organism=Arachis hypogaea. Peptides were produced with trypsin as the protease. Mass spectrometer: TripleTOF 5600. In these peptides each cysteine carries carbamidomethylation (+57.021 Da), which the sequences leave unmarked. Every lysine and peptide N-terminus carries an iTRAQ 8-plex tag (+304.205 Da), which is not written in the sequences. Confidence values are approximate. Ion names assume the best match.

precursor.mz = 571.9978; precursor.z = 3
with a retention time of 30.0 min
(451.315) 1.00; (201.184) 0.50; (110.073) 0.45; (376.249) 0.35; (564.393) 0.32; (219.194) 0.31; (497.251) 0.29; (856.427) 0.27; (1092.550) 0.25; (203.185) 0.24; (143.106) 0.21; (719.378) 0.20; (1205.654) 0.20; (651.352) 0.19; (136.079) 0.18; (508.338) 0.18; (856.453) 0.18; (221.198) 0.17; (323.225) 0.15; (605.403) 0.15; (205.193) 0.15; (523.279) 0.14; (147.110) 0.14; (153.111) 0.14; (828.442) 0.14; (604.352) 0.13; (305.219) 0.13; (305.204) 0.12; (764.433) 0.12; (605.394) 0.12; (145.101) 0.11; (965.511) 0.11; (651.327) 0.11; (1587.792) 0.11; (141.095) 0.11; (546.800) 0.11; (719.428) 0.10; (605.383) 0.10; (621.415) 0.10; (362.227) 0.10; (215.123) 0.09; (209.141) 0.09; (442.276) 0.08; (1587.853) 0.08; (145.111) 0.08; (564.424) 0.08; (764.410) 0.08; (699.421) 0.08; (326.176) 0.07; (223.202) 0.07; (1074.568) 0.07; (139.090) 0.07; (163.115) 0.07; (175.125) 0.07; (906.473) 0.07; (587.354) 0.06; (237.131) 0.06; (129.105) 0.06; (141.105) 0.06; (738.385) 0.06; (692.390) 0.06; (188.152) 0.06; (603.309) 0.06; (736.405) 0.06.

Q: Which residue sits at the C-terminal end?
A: K = lysine.

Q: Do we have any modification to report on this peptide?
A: Yes, this peptide has oxidation on M2.

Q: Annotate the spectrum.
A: b1 (376.249) | y1 (451.315) | b2 (523.279) | y2 (564.393) | y8-H2O++ (587.354) | y3 (621.415) | b3 (651.352) | b4 (764.433)

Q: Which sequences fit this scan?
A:
- AM(ox)QLLESGLK, probability 99%

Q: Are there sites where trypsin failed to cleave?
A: The peptide contains none.